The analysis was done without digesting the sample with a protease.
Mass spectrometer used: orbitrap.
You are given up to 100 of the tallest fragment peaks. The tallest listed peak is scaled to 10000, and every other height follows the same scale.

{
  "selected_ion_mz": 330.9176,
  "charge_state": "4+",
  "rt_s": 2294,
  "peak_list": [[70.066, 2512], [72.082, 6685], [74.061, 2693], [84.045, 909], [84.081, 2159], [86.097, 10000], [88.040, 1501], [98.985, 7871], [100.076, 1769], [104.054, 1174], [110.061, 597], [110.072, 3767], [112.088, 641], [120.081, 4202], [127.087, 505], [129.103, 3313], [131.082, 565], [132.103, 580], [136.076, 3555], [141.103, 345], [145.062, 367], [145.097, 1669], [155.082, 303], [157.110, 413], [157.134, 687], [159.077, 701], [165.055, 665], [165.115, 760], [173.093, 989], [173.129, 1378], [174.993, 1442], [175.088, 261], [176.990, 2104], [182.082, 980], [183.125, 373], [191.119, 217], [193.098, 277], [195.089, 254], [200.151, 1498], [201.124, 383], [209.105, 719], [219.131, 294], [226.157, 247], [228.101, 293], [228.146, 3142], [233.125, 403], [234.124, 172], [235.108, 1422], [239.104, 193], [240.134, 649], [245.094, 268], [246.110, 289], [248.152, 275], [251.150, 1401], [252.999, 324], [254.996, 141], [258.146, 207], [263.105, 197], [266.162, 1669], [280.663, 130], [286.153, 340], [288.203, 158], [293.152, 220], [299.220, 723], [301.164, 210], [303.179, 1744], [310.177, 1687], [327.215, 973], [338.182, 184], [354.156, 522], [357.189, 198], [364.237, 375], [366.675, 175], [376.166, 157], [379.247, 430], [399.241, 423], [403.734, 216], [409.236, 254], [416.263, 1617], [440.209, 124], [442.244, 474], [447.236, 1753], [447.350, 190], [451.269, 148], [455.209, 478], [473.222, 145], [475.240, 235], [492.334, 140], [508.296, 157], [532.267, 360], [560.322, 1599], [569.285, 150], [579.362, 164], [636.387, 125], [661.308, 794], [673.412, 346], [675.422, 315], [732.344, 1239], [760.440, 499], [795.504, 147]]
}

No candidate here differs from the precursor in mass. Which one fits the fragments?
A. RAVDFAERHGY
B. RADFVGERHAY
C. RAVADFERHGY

A

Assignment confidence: 0.99
Fragment ions: 72.08: immonium V, 84.05: immonium E-H2O, 88.04: immonium D, 110.07: immonium H, 112.09: immonium R-NH3, 120.08: immonium F, 136.08: immonium Y, 182.08: y1, 200.15: a2, 228.15: b2, 239.10: y2, 286.15: b5-H2O^2, 299.22: a3, 327.22: b3, 357.19: internal-AER, 366.68: y6^2, 376.17: y3, 440.21: y7^2, 442.24: b4, 532.27: y4, 661.31: y5, 732.34: y6